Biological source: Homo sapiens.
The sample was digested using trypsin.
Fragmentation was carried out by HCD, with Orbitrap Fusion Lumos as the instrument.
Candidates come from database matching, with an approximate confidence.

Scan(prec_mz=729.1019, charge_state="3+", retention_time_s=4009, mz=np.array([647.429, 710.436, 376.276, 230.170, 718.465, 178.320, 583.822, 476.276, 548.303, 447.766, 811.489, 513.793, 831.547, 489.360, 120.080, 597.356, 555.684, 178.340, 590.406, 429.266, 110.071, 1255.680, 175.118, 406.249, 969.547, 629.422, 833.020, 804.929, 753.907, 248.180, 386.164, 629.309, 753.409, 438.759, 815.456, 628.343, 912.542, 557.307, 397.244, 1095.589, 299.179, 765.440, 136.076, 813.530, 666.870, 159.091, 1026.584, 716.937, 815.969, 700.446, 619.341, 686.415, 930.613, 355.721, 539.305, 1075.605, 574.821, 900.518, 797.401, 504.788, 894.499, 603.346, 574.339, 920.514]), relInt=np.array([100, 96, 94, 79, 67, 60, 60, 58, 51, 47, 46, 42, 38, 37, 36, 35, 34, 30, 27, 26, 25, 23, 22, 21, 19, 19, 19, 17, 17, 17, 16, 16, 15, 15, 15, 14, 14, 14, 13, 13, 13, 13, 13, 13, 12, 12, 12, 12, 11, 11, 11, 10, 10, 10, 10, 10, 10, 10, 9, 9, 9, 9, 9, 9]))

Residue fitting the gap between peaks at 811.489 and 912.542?
The gap equals 101.053 and corresponds to threonine (T), which has a residue mass of 101.048.

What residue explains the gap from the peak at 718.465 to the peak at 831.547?
They sit 113.082 apart, and that matches leucine or isoleucine (L/I) (residue mass 113.084).

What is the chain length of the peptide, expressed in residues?
The peptide has 19 residues.

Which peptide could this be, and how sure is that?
{"(+229.16)-AQPAITTGGSAAVLAGTIK(+229.16)": 0.99}

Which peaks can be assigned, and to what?
376.276 -> y1; 489.360 -> y2; 590.406 -> y3; 647.429 -> y4; 718.465 -> y5; 831.547 -> y6; 930.613 -> y7; 429.266 -> b2; 597.356 -> b4; 710.436 -> b5; 811.489 -> b6; 912.542 -> b7; 969.547 -> b8; 1026.584 -> b9; 1255.680 -> b12; 629.422 -> y4-18; 700.446 -> y5-18; 813.530 -> y6-18; 1095.589 -> b10-18; 230.170 -> whole tag

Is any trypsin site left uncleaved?
Count: 0.